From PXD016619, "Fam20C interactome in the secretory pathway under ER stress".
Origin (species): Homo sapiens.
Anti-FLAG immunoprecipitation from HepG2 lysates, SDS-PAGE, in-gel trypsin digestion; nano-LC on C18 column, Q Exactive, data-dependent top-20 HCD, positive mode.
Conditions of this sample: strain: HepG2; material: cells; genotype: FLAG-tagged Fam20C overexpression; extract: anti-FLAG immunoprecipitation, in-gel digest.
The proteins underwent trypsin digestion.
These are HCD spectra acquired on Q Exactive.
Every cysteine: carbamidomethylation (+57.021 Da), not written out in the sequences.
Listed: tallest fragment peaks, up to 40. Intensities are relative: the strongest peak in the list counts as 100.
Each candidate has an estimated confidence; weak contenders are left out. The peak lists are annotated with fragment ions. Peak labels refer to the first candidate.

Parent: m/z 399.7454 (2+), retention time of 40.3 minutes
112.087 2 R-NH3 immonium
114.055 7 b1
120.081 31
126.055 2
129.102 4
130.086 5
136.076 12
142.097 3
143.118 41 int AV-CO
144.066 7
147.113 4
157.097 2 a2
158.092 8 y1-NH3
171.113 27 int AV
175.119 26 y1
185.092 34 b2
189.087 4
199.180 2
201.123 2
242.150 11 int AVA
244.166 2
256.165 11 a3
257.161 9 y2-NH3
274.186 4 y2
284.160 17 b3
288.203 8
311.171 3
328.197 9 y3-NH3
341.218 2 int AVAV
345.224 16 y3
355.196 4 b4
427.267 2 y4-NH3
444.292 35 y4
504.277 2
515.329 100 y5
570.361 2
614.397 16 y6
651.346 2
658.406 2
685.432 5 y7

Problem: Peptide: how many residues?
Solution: Number of residues: 8.

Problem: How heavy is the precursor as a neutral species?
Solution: Result 797.476 Da; calc: (m/z − 1.00728) × 2.

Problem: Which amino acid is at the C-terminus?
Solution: R, that is, arginine.

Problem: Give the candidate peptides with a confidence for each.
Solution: [+42.0106]-AAVAVAVR
Confidence: 99%

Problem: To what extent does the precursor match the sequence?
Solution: The computed m/z is 399.7452; the error is therefore +0.4 ppm.

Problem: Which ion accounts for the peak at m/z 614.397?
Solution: The peak at m/z 614.397 belongs to y6, i.e. the last 6 residues (VAVAVR), charge 1+.